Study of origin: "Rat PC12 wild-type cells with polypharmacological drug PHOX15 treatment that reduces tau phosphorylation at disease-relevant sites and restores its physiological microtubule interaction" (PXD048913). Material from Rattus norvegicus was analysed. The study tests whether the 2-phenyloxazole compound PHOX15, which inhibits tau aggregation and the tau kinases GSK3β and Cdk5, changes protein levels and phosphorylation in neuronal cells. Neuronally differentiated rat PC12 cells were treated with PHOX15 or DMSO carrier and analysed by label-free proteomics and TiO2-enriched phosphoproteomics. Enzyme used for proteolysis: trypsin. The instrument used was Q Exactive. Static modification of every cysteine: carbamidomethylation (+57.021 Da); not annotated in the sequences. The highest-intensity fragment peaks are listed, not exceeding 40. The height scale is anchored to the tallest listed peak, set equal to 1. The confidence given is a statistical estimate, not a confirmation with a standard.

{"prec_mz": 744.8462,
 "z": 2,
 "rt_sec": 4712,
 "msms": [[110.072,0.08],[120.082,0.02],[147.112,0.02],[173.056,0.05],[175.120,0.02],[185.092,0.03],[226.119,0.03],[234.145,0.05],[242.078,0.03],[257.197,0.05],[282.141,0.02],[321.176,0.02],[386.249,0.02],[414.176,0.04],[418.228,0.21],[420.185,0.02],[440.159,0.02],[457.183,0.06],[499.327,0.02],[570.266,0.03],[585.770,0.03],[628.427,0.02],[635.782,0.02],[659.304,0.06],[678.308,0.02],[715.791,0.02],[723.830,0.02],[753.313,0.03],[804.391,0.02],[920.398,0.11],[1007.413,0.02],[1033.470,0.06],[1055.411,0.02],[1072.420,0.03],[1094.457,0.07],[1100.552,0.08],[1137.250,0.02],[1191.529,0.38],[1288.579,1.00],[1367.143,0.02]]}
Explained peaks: y1 at 175.120, y5 at 659.304, y8 at 920.398, y10 at 1094.457, y11 at 1191.529, y12 at 1288.579, y12-H2O++ at 635.782, int SP at 185.092, int SPP at 282.141, imm(F) at 120.082
Top hit: LSPPSSSSSSFSYR - leaning